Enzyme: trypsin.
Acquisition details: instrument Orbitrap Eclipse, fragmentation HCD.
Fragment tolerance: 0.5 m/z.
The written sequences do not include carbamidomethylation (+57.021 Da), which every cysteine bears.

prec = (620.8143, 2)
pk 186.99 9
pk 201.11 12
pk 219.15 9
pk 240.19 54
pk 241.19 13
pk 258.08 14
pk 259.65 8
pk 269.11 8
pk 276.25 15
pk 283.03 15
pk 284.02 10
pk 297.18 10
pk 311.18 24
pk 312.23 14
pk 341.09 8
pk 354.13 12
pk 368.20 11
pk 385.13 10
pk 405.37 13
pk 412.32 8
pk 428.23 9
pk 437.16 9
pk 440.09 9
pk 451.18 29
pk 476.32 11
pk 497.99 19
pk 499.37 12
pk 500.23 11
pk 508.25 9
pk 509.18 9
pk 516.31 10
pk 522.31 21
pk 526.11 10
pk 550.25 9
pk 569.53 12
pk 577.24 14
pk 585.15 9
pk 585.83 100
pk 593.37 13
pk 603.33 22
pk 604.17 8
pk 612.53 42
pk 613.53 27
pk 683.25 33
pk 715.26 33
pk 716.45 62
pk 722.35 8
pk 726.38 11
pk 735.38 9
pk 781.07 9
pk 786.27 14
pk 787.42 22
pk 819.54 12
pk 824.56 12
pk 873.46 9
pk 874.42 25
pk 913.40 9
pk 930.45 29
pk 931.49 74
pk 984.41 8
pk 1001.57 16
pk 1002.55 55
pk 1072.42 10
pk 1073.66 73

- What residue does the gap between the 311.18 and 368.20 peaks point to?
  The observed gap, 57.02, agrees with the residue mass of glycine (G), 57.02.

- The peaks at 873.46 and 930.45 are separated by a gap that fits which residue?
  The step is 56.99; glycine (G) has residue mass 57.02 and matches it.

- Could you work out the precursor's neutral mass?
  1239.614 Da, obtained as 2 × (m/z − 1.00728).

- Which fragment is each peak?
  m/z 240.19: b3
m/z 258.08: y2-18
m/z 276.25: y2
m/z 311.18: b4
m/z 368.20: b5
m/z 405.37: y3
m/z 437.16: b6-18 or y9^2
m/z 476.32: y4
m/z 508.25: b7-18
m/z 526.11: b7
m/z 715.26: y7
m/z 786.27: y8
m/z 873.46: y9
m/z 913.40: y10-17
m/z 930.45: y10
m/z 984.41: y11-17
m/z 1001.57: y11
m/z 1072.42: y12

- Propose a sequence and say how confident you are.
  APAAGSAPAAAEEK
P(correct): 0.99

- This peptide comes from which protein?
  Large ribosomal subunit protein P2 (Rplp2, P99027), residues 81 to 94; the same sequence is also encoded elsewhere (other genes: 1).

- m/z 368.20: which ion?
  m/z 368.20 represents b5, namely the first 5 residues (APAAG), charge 1+.

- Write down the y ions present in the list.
  y2, y3, y4, y7, y8, y9, y10, y11 and y12.